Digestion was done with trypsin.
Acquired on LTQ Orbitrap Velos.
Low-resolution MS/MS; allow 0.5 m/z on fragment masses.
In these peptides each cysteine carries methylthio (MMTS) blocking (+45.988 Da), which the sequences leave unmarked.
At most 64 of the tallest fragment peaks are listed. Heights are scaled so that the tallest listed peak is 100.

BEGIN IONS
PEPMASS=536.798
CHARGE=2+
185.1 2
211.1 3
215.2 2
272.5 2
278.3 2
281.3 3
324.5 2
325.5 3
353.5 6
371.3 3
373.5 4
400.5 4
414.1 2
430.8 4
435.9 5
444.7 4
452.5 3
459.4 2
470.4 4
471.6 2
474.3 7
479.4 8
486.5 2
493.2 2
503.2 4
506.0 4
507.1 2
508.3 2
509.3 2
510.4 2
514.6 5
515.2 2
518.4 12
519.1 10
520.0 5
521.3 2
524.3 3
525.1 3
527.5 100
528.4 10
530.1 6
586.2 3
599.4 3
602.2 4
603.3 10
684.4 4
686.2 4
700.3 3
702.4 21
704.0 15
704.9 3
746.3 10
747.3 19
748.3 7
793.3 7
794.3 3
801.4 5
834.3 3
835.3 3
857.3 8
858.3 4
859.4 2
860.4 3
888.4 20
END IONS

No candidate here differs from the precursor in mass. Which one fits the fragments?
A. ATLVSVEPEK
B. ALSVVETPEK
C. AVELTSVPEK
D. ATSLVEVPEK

ALSVVETPEK, choice B. Series b and y, matched ions: 2 for A, 13 for B, 3 for C and 2 for D.

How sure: confident
Peak identities: b2 (185.1) | b4 (371.3) | b5 (470.4) | y4 (474.3) | p-H2O(2+) (527.5) | y5-NH3 (586.2) | b6 (599.4) | y5 (603.3) | y6-H2O (684.4) | b7 (700.3) | y6 (702.4) | y7 (801.4) | y8 (888.4)